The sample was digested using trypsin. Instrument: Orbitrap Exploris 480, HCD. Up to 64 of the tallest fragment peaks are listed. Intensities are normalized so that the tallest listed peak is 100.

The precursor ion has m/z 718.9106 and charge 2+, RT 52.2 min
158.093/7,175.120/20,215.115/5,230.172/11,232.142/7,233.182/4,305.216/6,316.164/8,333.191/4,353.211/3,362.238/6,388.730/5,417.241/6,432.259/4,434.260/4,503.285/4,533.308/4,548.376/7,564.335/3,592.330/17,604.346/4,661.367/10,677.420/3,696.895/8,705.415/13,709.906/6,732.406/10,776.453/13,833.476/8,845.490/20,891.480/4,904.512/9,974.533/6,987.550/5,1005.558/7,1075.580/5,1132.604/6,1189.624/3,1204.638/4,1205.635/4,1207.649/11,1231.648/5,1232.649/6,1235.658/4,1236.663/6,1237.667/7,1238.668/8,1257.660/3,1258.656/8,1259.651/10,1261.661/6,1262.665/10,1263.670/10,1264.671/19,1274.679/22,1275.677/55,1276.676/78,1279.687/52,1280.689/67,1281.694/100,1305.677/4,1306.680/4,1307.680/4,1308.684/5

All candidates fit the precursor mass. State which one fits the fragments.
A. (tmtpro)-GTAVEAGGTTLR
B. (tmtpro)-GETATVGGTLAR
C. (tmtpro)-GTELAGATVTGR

Which one? C, (tmtpro)-GTELAGATVTGR. Count the b and y ions that match: 6 for A, 5 for B and 18 for C.

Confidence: 99%
Annotation: 175.120: y(1), 845.490: y(9), 592.330: b(3), 705.415: b(4), 776.453: b(5), 732.406: y(8), 661.367: y(7), 904.512: b(7), 316.164: y(3)-NH3, 833.476: b(6), 232.142: y(2), 158.093: y(1)-NH3, 1005.558: b(8), 974.533: y(10), 305.216: tag ion, 362.238: b(1), 709.906: p-H2O++, 987.550: b(8)-H2O, 1075.580: y(11), 215.115: y(2)-NH3, 333.191: y(3), 432.259: y(4), 604.346: y(6), 533.308: y(5), 564.335: a(3), 677.420: a(4)